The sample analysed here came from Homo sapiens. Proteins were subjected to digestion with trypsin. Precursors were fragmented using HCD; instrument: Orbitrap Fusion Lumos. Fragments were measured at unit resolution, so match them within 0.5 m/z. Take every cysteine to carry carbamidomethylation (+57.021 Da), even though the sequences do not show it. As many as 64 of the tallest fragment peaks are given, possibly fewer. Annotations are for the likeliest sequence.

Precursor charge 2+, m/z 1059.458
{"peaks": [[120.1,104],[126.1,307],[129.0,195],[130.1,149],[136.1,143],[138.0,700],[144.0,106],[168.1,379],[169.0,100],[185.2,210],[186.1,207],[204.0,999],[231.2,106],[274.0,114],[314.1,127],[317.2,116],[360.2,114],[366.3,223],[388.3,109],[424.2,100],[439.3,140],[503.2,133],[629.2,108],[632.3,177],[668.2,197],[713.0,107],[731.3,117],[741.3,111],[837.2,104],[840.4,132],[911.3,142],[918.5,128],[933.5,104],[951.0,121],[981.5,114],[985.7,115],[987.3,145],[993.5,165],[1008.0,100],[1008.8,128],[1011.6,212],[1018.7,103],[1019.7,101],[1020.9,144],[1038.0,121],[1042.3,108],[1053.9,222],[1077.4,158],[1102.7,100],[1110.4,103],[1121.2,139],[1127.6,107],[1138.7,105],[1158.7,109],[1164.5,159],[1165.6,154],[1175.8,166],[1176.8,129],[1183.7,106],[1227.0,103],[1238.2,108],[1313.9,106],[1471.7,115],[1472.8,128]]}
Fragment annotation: 204.0 [y(2)] | 317.2 [y(3)] | 388.3 [y(4)] | 503.2 [y(5)] | 632.3 [y(6)] | 731.3 [y(7)] | 1077.4 [y(9)] | 1164.5 [y(10)] | 1471.7 [y(13)] | 1008.8 [y(18)++] | 129.0 [y(1)-H2O] | 314.1 [b(3)-H2O] | 629.2 [b(6)-H2O] | 136.1 [Y immonium] | 1472.8 [y(13) 13C]
Ranking: {"TTEEDAGSYSCWVEN[+0.9840]AIGK": "high, 90%"}
Chemical formula: C89H132N22O36S
Calculated monoisotopic mass: 2116.8895 Da
Intensity explained: 28%
Protein match: Neural cell adhesion molecule L1-like protein (CHL1, O00533)
Protein positions: 484-502
Protein's organism: Homo sapiens
Residues whose order the peaks leave open: T2-A6, G7-Y9, C11-W12, G18-K19